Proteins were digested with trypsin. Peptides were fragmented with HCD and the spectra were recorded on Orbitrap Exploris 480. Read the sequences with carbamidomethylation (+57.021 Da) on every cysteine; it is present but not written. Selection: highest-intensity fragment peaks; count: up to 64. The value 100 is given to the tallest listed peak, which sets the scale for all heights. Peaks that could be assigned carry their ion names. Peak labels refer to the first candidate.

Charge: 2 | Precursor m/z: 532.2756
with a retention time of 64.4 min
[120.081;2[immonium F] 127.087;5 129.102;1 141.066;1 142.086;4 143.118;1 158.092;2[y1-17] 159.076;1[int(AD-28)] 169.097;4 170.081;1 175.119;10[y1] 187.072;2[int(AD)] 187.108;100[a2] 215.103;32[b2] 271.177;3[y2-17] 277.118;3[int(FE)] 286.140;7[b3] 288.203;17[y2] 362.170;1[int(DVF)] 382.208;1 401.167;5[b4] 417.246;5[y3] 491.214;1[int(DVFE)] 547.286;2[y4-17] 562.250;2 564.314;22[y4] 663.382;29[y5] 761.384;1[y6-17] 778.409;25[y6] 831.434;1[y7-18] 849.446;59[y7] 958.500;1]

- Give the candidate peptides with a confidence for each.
  DVADVFEIR
Estimated probability: 99%

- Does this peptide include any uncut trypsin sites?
  The peptide contains none.